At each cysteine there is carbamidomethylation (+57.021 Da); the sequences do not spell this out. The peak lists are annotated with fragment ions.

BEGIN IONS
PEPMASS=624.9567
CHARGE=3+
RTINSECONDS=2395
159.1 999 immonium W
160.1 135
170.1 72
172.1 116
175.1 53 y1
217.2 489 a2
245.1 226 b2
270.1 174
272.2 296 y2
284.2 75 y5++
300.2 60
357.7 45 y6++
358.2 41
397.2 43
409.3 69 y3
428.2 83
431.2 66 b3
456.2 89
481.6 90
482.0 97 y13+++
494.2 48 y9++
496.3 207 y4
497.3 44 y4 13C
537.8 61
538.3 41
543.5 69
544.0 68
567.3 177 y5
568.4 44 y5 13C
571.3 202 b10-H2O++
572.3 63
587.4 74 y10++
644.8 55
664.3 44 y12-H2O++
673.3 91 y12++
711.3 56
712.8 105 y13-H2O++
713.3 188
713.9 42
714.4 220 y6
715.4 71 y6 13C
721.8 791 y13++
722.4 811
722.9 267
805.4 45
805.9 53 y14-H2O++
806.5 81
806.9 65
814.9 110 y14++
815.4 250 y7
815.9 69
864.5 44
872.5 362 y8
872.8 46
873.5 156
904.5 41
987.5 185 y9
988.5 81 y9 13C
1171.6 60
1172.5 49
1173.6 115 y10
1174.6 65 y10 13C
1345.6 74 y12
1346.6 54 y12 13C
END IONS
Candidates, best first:
1. MLWPGDWDGTFASHPR (very high)
PTMs: none | Precursor mass error: +3.7 ppm | Bond coverage: 13 of 15 | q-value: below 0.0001 | Precursor neutral mass: 1871.848 Da | Stretches of unproven order: M1-L2, G5-D6

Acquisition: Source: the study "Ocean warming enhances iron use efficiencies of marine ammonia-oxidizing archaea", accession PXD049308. The sample was prepared from Nitrosopumilus maritimus SCM1. Recorded for this sample: strain: SCM1; material: whole cells; medium: trace metal clean medium with 1 mM ammonia. Digestion enzyme: trypsin. These spectra were measured on Orbitrap Fusion. Low-resolution MS/MS; allow 0.5 m/z on fragment masses.